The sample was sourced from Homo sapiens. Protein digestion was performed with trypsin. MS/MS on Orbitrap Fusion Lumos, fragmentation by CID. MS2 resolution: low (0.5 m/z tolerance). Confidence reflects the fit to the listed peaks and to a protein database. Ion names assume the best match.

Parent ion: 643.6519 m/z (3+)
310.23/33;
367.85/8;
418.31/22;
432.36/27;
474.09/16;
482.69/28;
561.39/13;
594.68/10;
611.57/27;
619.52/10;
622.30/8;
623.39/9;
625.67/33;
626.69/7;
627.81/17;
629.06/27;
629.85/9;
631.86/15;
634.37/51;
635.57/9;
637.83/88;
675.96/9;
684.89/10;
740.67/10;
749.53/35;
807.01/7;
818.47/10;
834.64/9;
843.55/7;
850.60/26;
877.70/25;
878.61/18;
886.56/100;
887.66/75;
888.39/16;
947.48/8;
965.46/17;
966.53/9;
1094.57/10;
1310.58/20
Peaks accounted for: 619.52 y(3)+ +K[+229.1629]SR | 310.23 y(3)++ | 367.85 y(4)++ +D | 418.31 y(5)++ +T | 684.89 y(10)++ | 749.53 y(11)++ +E | 807.01 y(12)++ +D | 432.36 b(2)+ +[+229.1629]-SD | 561.39 b(3)+ +E | 965.46 b(7)+ | 1094.57 b(8)+ +E | 1310.58 b(10)+ +TD | 834.64 b(11)++ +K[+229.1629] | 675.96 y(10)-H2O++ | 740.67 y(11)-H2O++ | 947.48 b(7)-H2O+ | 818.47 b(6)-H2O+ or y(5)-NH3+ | 637.83 prec-H2O+++ | 966.53 b(7)+ isotope
Interpretation: [+229.1629]-SDESSTEETDK[+229.1629]SR (prob. 99%)
Modified residues: a TMT 6/10/11-plex tag on the N-terminus and a TMT 6/10/11-plex tag on K11
Elemental formula: C71[13C]8H131N19[15N]2O34
Mass error: -2.0 ppm
Explained intensity: 40%
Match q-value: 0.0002
Protein: THO complex subunit 2 (THOC2, Q8NI27)